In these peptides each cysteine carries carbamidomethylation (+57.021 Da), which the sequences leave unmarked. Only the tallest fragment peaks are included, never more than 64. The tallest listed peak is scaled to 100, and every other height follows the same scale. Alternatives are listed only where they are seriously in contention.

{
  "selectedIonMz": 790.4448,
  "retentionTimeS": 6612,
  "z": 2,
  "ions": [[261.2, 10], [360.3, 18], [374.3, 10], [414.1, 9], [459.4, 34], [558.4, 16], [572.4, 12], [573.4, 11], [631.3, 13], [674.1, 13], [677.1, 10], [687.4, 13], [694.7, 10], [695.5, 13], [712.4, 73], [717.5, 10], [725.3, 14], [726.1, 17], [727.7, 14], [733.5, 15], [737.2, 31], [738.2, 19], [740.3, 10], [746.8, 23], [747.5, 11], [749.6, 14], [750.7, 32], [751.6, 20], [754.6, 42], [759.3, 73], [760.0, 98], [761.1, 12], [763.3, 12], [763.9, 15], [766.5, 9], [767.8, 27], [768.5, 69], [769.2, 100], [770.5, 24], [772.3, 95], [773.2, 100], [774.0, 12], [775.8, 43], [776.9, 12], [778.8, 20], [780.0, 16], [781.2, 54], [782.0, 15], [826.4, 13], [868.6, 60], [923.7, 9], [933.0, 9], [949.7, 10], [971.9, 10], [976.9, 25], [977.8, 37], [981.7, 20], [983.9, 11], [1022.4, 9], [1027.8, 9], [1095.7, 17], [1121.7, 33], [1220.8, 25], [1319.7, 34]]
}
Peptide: (carb)-ALEQNLNPVVVVNK - 0.75; else something unlisted - 0.25
Interpreted peaks:
261.2: y2
360.3: y3
459.4: y4
558.4: y5
677.1: y12++
695.5: b6-NH3
712.4: b6
733.5: y13++
754.6: y7
781.2: precursor-H2O++
826.4: b7
868.6: y8
981.7: y9
1095.7: y10
1121.7: b10
1220.8: b11
1319.7: b12

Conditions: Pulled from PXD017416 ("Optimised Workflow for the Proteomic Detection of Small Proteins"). Derived from Bacillus subtilis subsp. subtilis str. 168. Experimental condition: strain: 168 trp+; material: cells; extract: Lys-C digest; method: LTQ Orbitrap Elite, CID. The fragments were produced by CID. The fragment scans are low resolution (about ±0.5 m/z).